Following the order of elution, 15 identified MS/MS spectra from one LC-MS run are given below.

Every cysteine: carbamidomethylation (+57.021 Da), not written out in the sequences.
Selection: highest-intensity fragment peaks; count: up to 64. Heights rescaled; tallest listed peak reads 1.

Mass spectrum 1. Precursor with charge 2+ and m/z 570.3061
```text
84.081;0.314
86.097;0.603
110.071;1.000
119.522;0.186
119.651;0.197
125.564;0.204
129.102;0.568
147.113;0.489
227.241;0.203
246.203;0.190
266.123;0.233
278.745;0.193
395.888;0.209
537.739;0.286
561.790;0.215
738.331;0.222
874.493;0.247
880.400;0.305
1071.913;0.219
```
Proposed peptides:
#1 HQEETIAALK (90%)
Species: Bacillus atrophaeus
Fragment matches:
110.071 → imm H
86.097 → imm L/I
129.102 → y1-H2O
147.113 → y1
84.081 → imm K-NH3
880.400 → b8
874.493 → y8
266.123 → b2
738.331 → b6
561.790 → p-NH3 2+

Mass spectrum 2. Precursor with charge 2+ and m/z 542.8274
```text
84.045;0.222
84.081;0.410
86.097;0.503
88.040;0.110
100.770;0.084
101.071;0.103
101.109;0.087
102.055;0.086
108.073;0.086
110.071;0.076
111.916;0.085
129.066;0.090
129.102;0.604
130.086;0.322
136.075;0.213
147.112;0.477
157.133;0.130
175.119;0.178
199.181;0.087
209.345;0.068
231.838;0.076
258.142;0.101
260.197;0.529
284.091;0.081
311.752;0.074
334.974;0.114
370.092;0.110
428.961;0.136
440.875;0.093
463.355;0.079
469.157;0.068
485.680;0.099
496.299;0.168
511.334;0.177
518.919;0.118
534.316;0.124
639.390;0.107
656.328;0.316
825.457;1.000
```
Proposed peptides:
#1 RVAALQADLK (90%)
Species: Bacillus atrophaeus
Fragment matches:
825.457 → b8
129.102 → y1-H2O
260.197 → y2
86.097 → imm L/I
147.112 → y1
84.081 → imm K-NH3
130.086 → y1-NH3
84.045 → imm Q-NH3
511.334 → b5
534.316 → p-NH3 2+
88.040 → imm D
639.390 → b6
101.071 → imm Q
101.109 → imm K

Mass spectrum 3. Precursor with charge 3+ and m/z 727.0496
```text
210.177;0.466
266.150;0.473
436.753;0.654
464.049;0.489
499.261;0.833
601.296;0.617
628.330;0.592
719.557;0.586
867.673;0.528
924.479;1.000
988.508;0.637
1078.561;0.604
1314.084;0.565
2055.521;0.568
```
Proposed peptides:
#1 LRNDPITNPGIMQKPNENK (90%)
Species: Bacillus atrophaeus
Fragment matches:
924.479 → b8
499.261 → b4
988.508 → y8
601.296 → y5
1078.561 → b10
628.330 → y11 2+

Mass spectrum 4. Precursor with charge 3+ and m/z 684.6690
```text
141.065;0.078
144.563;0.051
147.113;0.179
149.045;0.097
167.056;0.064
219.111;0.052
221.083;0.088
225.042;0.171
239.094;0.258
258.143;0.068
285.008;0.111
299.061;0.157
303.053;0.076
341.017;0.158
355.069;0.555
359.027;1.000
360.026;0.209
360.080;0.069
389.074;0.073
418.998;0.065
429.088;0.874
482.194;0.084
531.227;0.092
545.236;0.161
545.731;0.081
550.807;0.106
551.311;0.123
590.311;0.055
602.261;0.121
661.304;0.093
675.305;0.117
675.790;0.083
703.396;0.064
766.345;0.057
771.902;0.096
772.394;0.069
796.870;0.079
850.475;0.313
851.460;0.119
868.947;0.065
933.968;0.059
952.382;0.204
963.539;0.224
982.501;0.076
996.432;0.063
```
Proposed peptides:
#1 ADEGHSFAHHLFIEQSVK (90%)
Species: Bacillus atrophaeus
Fragment matches:
850.475 → y7
963.539 → y8
952.382 → b9
147.113 → y1
545.236 → b10 2+
551.311 → y9 2+ isotope
675.305 → b12 2+
550.807 → y9 2+
771.902 → y13 2+
868.947 → y15 2+
703.396 → y6
590.311 → y5

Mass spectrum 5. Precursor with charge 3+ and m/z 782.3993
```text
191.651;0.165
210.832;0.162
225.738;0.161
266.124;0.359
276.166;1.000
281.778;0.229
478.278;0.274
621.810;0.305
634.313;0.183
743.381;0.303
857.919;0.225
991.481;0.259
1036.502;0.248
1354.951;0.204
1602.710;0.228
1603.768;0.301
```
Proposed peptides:
#1 HQVIHQPSLSDIQEVDKDTR (90%)
Species: Bacillus atrophaeus
Fragment matches:
276.166 → y2
266.124 → b2
621.810 → b11 2+
743.381 → b6
478.278 → b4
634.313 → y5

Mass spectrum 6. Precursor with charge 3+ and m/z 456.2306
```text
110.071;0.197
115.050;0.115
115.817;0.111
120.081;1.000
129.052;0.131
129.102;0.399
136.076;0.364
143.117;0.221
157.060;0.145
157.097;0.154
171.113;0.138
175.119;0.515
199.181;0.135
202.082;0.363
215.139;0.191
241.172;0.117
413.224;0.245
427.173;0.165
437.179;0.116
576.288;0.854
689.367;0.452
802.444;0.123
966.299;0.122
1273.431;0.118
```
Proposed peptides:
#1 SNFSEIIYTHR (99%)
Species: Bacillus atrophaeus
Fragment matches:
120.081 → imm F
576.288 → y4
175.119 → y1
689.367 → y5
136.076 → imm Y
202.082 → b2
413.224 → y3
110.071 → imm H

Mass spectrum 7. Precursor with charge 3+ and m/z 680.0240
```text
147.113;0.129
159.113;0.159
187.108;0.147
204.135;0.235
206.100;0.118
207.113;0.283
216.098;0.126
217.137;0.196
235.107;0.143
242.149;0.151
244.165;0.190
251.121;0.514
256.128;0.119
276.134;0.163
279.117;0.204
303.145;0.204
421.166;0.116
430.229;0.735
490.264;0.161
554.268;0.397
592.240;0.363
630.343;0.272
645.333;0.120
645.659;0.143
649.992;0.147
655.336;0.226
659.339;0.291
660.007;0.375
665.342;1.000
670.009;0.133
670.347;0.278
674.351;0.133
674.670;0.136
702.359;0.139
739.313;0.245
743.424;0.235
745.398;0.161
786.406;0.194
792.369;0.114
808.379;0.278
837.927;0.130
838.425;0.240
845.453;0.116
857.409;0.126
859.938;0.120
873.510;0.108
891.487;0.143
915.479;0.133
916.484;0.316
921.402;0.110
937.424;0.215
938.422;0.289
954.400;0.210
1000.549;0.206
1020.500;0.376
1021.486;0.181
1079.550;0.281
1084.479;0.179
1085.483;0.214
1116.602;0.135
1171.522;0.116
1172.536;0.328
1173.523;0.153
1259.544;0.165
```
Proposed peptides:
#1 KLTNGGTNYAFQITVPEGK (90%)
Species: Bacillus atrophaeus
Fragment matches:
430.229 → y4
1020.500 → b10
630.343 → y6
204.135 → y2
743.424 → y7
655.336 → b7-NH3
1000.549 → y9-H2O
786.406 → b8
490.264 → internal FQIT
187.108 → y2-NH3
674.351 → p-NH3 3+
147.113 → y1
216.098 → internal GGT

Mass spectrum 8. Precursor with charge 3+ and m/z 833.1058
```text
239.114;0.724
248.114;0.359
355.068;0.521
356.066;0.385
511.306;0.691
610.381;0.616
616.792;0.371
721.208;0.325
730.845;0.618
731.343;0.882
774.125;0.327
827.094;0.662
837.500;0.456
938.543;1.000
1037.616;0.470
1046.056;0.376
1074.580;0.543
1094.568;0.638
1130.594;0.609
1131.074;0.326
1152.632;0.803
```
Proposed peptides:
#1 HTAPHVTLMDEIDVTNLVAHRK (90%)
Species: Bacillus atrophaeus
Fragment matches:
938.543 → y8
731.343 → b13 2+ isotope
1152.632 → y10
239.114 → b2
511.306 → y4
827.094 → p-H2O 3+
1094.568 → y19 2+
730.845 → b13 2+
610.381 → y5
1037.616 → y9
837.500 → y7
1046.056 → y18 2+
616.792 → b11 2+

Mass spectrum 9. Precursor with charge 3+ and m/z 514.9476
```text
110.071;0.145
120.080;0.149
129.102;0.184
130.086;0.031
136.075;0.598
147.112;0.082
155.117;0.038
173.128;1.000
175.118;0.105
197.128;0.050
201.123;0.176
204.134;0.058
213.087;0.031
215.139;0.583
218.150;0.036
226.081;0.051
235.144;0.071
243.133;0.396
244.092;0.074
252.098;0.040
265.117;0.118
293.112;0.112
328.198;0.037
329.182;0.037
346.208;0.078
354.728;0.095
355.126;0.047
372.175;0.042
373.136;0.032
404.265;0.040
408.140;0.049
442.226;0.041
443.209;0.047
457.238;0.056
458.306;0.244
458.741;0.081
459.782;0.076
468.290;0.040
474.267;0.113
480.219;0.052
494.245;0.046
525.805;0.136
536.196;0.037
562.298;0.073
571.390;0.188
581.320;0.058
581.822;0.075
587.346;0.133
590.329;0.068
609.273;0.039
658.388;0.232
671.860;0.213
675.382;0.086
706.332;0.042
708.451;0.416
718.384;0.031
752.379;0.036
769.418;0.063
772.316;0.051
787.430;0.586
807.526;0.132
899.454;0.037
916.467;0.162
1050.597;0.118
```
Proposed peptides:
#1 SLYEDQVHIGIIR (99%)
Species: Bacillus atrophaeus
Fragment matches:
173.128 → a2
136.075 → imm Y
708.451 → y6
458.306 → y4
671.860 → y11 2+
571.390 → y5
201.123 → b2
110.071 → imm H
525.805 → y9 2+
807.526 → y7
265.117 → internal YE-CO
1050.597 → y9
293.112 → internal YE
175.118 → y1
354.728 → y6 2+
459.782 → y8-NH3 2+
581.822 → y10-NH3 2+
244.092 → internal DQ
590.329 → y10 2+
581.320 → y10-H2O 2+
480.219 → internal DQVH
408.140 → internal YED
355.126 → internal EDQ-H2O
404.265 → y7 2+
468.290 → y8 2+
536.196 → internal YEDQ
373.136 → internal EDQ

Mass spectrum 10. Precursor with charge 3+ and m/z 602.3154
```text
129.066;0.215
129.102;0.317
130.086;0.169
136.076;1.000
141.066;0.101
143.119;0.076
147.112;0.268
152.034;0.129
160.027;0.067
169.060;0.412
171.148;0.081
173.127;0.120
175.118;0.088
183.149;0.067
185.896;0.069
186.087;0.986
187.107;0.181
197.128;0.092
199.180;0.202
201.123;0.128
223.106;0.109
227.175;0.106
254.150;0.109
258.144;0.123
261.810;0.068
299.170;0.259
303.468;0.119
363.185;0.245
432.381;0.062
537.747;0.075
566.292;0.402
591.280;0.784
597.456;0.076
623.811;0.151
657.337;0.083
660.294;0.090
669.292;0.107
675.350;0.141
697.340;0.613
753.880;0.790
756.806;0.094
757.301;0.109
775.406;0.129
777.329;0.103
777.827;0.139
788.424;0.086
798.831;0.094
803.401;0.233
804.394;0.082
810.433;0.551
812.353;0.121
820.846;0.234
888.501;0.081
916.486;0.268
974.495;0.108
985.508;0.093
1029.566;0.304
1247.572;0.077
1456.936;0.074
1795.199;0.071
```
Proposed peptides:
#1 GQILFDGRDLVPMSEK (99%)
Species: Bacillus atrophaeus
Fragment matches:
186.087 → b2
753.880 → y13 2+
591.280 → y5
697.340 → y12 2+
810.433 → y14 2+
169.060 → b2-NH3
566.292 → y10 2+
129.102 → y1-H2O
147.112 → y1
299.170 → b3
363.185 → y3
199.180 → internal IL-CO
130.086 → y1-NH3
623.811 → y11 2+
258.144 → y2-H2O
227.175 → internal IL
197.128 → internal VP

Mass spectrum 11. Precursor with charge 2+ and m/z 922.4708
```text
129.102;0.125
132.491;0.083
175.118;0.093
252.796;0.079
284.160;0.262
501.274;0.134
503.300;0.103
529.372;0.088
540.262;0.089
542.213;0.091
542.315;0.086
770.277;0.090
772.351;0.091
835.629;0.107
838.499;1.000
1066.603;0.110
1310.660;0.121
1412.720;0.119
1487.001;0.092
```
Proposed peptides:
#1 VTTMTDEDLPPDGVLIK (90%)
Species: Bacillus atrophaeus
Fragment matches:
838.499 → y8
284.160 → b3-H2O
129.102 → y1-H2O
1310.660 → y12
1066.603 → y10
529.372 → y5

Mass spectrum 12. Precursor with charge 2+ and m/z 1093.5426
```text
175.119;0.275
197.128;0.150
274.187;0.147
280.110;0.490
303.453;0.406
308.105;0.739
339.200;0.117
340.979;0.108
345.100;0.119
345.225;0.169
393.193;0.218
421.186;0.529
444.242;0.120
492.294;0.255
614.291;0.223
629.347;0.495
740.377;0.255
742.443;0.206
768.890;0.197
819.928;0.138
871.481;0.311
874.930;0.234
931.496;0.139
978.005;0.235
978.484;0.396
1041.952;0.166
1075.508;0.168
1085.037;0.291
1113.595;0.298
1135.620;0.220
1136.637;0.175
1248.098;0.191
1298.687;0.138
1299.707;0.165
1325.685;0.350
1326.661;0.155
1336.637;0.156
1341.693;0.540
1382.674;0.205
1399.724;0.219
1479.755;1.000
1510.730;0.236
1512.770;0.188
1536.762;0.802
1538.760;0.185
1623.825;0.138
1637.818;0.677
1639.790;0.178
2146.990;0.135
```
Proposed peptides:
#1 CFIQTGPGPDEIEIHFAVR (99%)
Species: Bacillus atrophaeus
Fragment matches:
1479.755 → y13
1536.762 → y14
308.105 → b2
1637.818 → y15
421.186 → b3
629.347 → y5
280.110 → a2
1325.685 → y11
871.481 → y7
1113.595 → y9
1085.037 → p-NH3 2+
175.119 → y1
740.377 → y13 2+
492.294 → y4
874.930 → y16-NH3 2+
393.193 → a3
742.443 → y6
768.890 → y14 2+
345.225 → y3
274.187 → y2

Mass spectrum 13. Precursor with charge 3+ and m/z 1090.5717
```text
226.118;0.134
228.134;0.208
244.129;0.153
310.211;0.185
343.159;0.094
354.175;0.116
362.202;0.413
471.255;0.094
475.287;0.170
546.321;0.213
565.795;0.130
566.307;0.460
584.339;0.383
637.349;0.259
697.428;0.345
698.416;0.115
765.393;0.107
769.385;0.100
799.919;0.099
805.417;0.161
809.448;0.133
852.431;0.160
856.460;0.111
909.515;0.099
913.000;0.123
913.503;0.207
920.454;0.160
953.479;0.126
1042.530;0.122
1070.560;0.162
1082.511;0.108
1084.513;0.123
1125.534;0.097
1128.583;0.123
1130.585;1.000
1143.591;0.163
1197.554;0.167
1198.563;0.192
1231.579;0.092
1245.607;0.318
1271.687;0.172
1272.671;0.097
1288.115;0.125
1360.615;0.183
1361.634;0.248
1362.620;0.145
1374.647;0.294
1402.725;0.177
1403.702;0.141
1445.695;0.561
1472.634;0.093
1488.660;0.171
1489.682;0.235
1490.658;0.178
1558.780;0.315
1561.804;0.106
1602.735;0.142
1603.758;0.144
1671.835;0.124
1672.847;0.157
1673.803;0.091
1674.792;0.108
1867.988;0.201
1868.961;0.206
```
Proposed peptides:
#1 NLDKIISEETKMPVLIAEDPLDCVAIGTGK (99%)
Species: Bacillus atrophaeus
Fragment matches:
1130.585 → y11
1445.695 → y14
362.202 → y4
584.339 → b5
697.428 → b6
1245.607 → y12
1558.780 → y15
1374.647 → y13
546.321 → y6
228.134 → b2
913.503 → b8
1867.988 → y18
310.211 → internal PVL
1402.725 → b12
1271.687 → b11
475.287 → y5
1143.591 → b10
1070.560 → b19 2+
805.417 → y8
920.454 → y9
1672.847 → y16 isotope
244.129 → internal DK
565.795 → y11 2+
1671.835 → y16
913.000 → b16 2+
1042.530 → b9
856.460 → b15 2+
799.919 → b14 2+
471.255 → b4
343.159 → b3

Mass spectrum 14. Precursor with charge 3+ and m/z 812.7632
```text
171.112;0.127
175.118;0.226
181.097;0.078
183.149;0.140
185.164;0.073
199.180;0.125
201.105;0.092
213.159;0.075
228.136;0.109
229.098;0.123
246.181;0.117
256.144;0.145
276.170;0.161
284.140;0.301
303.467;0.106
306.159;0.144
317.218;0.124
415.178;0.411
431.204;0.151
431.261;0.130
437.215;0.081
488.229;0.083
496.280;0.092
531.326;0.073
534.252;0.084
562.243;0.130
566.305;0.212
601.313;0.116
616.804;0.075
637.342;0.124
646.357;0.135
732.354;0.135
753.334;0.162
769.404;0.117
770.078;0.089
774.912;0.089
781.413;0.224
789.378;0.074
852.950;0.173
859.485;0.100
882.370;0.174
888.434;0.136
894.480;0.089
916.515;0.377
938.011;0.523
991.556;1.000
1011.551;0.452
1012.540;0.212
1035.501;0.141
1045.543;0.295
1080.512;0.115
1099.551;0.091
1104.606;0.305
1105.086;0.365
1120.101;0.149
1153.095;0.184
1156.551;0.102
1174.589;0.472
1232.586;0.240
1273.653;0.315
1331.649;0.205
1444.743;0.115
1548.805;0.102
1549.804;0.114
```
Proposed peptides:
#1 MPWFGIGVFKVEEGSELVNAVK (99%)
Species: Bacillus atrophaeus
Fragment matches:
938.011 → y18 2+
1174.589 → y11
1011.551 → y19 2+
415.178 → b3
916.515 → y9
1273.653 → y12
1104.606 → y20 2+
284.140 → internal PW
1045.543 → y10
1153.095 → y21 2+
852.950 → y16 2+
276.170 → internal FK
431.204 → internal PWF
256.144 → internal PW-CO
1035.501 → b9
888.434 → b8
732.354 → b6
562.243 → b4
431.261 → y4
171.112 → internal GI
317.218 → y3
637.342 → y12 2+
229.098 → b2
246.181 → y2
601.313 → internal PWFGI
1549.804 → y14 isotope
228.136 → internal GIG
1548.805 → y14
859.485 → y8
201.105 → a2
774.912 → y14 2+
534.252 → a4
488.229 → internal PWFG
213.159 → internal LV
789.378 → b7
185.164 → internal LV-CO
Further peaks fit a co-eluting peptide: KPAYLSWEEAGVLPLSALTAYR, charge 3, m/z 812.44; its peaks: y1 175.118, y7 781.413, y9 991.556, b11 1232.586, b12 1331.649, b13 1444.743

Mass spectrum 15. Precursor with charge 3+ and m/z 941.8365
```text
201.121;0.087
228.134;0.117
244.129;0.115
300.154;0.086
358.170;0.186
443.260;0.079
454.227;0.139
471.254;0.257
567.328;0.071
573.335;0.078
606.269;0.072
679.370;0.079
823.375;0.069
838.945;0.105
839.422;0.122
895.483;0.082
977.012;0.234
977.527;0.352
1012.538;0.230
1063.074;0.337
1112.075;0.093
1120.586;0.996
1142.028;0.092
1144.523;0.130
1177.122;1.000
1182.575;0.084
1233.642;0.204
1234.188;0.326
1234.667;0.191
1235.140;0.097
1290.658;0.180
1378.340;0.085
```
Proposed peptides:
#1 SGVNLLDTAYIYGVGRSEELIGEVLR (90%)
Species: Bacillus atrophaeus
Fragment matches:
1177.122 → y21 2+
1120.586 → y20 2+
1063.074 → y19 2+
471.254 → b5
977.012 → y17 2+
1012.538 → y18 2+
1233.642 → y22 2+
358.170 → b4
1290.658 → y23 2+
454.227 → b5-NH3
228.134 → internal NL
244.129 → b3
838.945 → y15 2+
1112.075 → y20-NH3 2+
300.154 → internal IGE
895.483 → y16 2+
443.260 → a5
679.370 → y12 2+
573.335 → y5

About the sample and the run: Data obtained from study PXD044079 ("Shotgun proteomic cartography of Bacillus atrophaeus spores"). The sample under study is from Bacillus atrophaeus ATCC 9372. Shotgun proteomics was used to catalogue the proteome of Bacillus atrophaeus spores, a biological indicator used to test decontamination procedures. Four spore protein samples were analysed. Conditions of this sample: strain: ATCC 9372; material: spores; extract: SDS-PAGE single band, trypsin digest. enzyme=trypsin. Run on Q Exactive HF.